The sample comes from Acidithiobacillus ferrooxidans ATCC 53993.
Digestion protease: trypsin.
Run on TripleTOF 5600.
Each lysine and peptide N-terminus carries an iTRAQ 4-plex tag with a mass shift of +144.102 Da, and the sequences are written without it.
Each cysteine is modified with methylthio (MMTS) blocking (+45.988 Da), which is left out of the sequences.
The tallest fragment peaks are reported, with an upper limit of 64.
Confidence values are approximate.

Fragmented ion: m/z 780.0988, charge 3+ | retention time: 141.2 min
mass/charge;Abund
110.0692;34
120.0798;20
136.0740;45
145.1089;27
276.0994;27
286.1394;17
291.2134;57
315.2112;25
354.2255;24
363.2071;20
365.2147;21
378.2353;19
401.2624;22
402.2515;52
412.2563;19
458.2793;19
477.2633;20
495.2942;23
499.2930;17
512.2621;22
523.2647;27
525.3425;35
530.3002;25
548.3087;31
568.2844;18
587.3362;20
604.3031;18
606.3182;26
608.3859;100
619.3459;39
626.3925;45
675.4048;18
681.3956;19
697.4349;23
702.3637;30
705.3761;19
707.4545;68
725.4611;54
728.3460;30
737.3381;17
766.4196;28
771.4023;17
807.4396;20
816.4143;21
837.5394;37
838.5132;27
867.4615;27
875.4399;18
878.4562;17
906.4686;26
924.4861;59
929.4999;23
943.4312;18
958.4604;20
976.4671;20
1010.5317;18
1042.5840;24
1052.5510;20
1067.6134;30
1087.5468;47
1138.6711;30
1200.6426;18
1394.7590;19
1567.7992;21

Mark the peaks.
y1+ = 291.2134, y3+ = 548.3087, y4+ = 619.3459, y5+ = 766.4196, y6+ = 867.4615, y7+ = 924.4861, y8+ = 1087.5468, y9+ = 1200.6426, b2+ = 315.2112, b3+ = 412.2563, b4+ = 525.3425, b5+ = 626.3925, b6+ = 725.4611, b10+ = 1067.6134, b11+ = 1138.6711, y2-H2O+ = 401.2624, y2-NH3+ = 402.2515, y3-H2O+ = 530.3002, y7-H2O+ = 906.4686, b5-H2O+ = 608.3859, b6-H2O+ = 707.4545, IDG internal = 286.1394, imm(F) = 120.0798, imm(Y) = 136.0740, intact tag = 145.1089

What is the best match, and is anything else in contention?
{"VAPITVIDGGALYGTFAEQK": "99%"}